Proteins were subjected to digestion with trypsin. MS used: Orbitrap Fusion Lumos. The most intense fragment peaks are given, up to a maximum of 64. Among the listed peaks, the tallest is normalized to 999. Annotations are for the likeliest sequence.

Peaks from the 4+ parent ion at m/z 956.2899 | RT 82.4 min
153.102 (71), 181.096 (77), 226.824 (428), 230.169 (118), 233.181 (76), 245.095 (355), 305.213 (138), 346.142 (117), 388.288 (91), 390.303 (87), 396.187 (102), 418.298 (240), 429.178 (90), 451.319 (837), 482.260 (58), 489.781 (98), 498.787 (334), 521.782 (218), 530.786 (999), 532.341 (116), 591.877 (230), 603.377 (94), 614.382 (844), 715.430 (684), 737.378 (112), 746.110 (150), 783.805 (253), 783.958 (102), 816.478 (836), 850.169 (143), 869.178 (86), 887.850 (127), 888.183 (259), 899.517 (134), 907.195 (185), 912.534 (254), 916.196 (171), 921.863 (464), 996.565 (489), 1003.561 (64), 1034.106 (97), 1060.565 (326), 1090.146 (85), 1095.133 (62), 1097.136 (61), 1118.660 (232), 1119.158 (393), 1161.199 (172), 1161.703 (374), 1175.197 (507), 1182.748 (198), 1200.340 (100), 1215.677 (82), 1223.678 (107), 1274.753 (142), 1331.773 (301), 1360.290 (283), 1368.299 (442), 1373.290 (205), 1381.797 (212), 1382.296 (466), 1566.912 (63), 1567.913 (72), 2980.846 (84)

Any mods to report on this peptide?
Yes, the peptide is modified: a TMTpro tag on the N-terminus, a TMTpro tag on K5, oxidation on M23 and a TMTpro tag on K27.

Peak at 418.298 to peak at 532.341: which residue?
gap=114.043; residue=asparagine (N); residue mass=114.043

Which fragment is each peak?
245.095 (internal PM(+15.99)), 305.213 (whole tag), 346.142 (internal TPM(+15.99)), 390.303 (a1), 418.298 (b1), 451.319 (y1), 482.260 (y5++), 498.787 (y6-CH4SO++), 521.782 (y6-H2O++), 530.786 (y6++), 532.341 (b2), 591.877 (b5++), 603.377 (b3), 614.382 (y2), 715.430 (y3), 737.378 (y11++), 746.110 (b15+++), 783.805 (b16+++), 783.958 (b9++), 816.478 (y4), 887.850 (b20+++), 888.183 (b20+++ iso1), 899.517 (y5-CH4SO), 996.565 (y6-CH4SO), 1060.565 (y6), 1090.146 (b14++), 1118.660 (b15++), 1119.158 (b15++ iso1), 1175.197 (b16++), 1182.748 (b5), 1373.290 (b21-NH3++), 1381.797 (b21++), 1382.296 (b21++ iso1), 1566.912 (b9), 1567.913 (b9 iso1)

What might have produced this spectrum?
{"(+304.21)-INAFK(+304.21)PTADRPFVLGLPTGGTPM(+15.99)TTYK(+304.21)": "99%"}

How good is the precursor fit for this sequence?
-1.7 ppm, based on a calculated m/z of 956.2916.

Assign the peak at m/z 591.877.
The signal at m/z 591.877 corresponds to b5++, namely the first 5 residues (INAFK), charge 2+.